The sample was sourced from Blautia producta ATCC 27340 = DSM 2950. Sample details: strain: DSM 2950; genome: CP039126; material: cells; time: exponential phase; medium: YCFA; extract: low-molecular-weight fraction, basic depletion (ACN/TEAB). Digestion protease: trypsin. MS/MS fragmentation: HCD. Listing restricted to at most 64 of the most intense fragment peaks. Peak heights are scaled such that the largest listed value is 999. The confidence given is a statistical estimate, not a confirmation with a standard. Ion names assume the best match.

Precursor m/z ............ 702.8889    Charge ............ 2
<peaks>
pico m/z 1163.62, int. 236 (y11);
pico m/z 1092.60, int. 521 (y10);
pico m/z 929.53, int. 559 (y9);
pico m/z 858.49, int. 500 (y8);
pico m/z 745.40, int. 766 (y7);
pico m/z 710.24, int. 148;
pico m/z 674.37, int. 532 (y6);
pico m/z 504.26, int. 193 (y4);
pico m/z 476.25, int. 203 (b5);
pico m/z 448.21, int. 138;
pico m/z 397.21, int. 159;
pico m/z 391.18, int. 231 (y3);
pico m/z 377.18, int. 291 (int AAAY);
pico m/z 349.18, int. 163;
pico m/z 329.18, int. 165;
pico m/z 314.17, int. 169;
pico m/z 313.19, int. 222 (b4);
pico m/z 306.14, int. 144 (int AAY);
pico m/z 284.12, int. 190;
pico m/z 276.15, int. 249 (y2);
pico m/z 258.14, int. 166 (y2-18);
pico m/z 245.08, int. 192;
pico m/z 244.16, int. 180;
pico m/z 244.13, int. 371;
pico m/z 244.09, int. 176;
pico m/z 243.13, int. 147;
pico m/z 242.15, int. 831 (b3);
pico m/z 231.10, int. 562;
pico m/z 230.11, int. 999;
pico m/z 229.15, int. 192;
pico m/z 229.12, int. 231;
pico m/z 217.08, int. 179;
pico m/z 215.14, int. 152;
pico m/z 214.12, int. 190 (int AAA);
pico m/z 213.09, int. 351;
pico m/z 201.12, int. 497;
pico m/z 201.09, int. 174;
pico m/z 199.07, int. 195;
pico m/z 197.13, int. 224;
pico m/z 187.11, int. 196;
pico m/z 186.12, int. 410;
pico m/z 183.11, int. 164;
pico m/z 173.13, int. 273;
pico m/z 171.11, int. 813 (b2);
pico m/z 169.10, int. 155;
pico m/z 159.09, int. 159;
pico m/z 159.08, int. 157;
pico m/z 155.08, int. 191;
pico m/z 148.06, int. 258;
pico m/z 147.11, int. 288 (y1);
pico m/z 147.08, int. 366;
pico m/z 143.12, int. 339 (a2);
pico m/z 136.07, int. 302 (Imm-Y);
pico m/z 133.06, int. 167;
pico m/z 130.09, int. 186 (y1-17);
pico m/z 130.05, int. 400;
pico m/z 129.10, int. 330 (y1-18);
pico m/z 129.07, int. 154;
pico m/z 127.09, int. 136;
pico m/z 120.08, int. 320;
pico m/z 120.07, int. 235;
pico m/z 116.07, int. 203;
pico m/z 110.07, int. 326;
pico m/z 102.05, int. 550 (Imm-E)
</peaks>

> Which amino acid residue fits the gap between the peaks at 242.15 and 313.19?
The gap comes to 71.04. The residue that fits is alanine (A), residue mass 71.04.

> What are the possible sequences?
VAAAYAIAGLIDEK, 99%

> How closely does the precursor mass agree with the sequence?
Against the calculated m/z of 702.8903, the error is -2.0 ppm.

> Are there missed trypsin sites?
None present.